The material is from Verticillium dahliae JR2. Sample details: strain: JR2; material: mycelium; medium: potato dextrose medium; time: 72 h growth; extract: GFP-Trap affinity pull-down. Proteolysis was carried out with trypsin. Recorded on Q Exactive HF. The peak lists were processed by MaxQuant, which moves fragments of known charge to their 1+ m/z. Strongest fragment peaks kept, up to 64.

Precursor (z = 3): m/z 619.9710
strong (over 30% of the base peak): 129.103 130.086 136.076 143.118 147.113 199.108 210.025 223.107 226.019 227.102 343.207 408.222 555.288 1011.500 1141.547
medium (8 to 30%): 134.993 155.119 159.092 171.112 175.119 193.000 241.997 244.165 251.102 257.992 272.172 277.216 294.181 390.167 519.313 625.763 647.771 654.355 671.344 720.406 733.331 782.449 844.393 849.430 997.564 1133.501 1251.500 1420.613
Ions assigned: 175.12 (y1 +R), 272.17 (y2 +P), 343.21 (y3 +A), 555.29 (y5 +PD), 654.36 (y6 +V), 782.45 (y7 +K), 844.39 (y15²⁺), 171.11 (b2 +AV), 143.12 (a2)
Proposed peptide: AVGQDDFEDVKVPDAPR
Match confidence: 0.90
Not ruled out: nothing close
Modifications: none
Molecular formula: C80H124N22O29
Monoisotopic mass: 1856.8905 Da
Explained intensity: 20%
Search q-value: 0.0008
Precursor neutral mass: 1856.891 Da
Order not fixed by the main ion series: A1-V2, G3-V10, P13-D14